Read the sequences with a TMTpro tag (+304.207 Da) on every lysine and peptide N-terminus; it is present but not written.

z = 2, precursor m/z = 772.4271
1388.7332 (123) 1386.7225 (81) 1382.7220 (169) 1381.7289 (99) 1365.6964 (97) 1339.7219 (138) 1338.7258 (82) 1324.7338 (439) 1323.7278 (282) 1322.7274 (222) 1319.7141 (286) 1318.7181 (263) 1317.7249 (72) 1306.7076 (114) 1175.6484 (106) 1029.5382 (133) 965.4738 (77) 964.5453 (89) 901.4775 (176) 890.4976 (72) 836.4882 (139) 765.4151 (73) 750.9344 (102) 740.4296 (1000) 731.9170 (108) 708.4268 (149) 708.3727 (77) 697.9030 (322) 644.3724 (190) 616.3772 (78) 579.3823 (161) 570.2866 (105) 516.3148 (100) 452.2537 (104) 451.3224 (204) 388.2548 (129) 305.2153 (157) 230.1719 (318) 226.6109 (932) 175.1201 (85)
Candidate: M(+15.99)QQQEQK
Confidence: 90%
Other candidates: none
PTMs: oxidation on M1 | Elemental formula: C52[13C]14H112N14[15N]4O21S | Calculated monoisotopic mass: 1542.8321 Da | Precursor error: +4.9 ppm | Share of listed intensity explained: 36% | Bond coverage: 6 of 6 | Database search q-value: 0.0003 | Protein's organism: Mus musculus | Measured neutral mass: 1542.840 Da | Stretches of unproven order: none
Interpreted peaks:
1388.7332 (123)[?] 1386.7225 (81)[?] 1382.7220 (169)[?] 1381.7289 (99)[?] 1365.6964 (97)[?] 1339.7219 (138)[?] 1338.7258 (82)[?] 1324.7338 (439)[?] 1323.7278 (282)[?] 1322.7274 (222)[?] 1319.7141 (286)[?] 1318.7181 (263)[?] 1317.7249 (72)[?] 1306.7076 (114)[?] 1175.6484 (106)[?] 1029.5382 (133)[b6-CH4SO] 965.4738 (77)[b5] 964.5453 (89)[y5] 901.4775 (176)[b5-CH4SO] 890.4976 (72)[?] 836.4882 (139)[y4] 765.4151 (73)[?] 750.9344 (102)[?] 740.4296 (1000)[precursor-CH4SO++] 731.9170 (108)[?] 708.4268 (149)[y3] 708.3727 (77)[b3] 697.9030 (322)[?] 644.3724 (190)[b3-CH4SO] 616.3772 (78)[?] 579.3823 (161)[y2] 570.2866 (105)[?] 516.3148 (100)[b2-CH4SO] 452.2537 (104)[b1] 451.3224 (204)[y1] 388.2548 (129)[?] 305.2153 (157)[tag ion] 230.1719 (318)[?] 226.6109 (932)[?] 175.1201 (85)[?]

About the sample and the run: The biological source of the sample is Mus musculus. Experimental condition: run type: fraction series; material: neocortex; fraction: basic pH fraction 54. Proteins were cut into peptides with trypsin. MS2 spectra: HCD, acquired on Orbitrap Exploris 480.